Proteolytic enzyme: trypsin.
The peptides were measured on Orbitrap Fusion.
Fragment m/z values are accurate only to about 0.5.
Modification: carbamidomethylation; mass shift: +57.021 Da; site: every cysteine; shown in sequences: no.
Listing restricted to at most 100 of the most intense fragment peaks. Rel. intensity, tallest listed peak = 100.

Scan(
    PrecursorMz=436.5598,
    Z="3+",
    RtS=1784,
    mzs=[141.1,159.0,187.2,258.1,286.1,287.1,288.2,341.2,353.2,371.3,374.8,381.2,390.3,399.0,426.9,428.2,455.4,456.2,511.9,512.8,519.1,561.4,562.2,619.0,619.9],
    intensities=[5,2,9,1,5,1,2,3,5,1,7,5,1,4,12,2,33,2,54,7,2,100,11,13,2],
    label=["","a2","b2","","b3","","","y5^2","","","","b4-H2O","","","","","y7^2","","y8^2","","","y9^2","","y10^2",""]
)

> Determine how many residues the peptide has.
It contains 11 residues.

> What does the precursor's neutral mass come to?
A neutral mass of 1306.658 Da follows from (m/z − 1.00728) × 3.

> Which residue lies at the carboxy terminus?
Lysine (K)

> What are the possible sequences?
ADVIIDFSHYK
Estimated confidence: 99%
Competing matches: -

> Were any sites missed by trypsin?
None present.

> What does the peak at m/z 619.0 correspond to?
The ion at m/z 619.0 is y10^2, corresponding to the last 10 residues (DVIIDFSHYK), charge 2+.

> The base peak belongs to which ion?
m/z 561.4 is labelled y9^2, which refers to the last 9 residues (VIIDFSHYK), charge 2+.

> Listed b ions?
b2 and b3.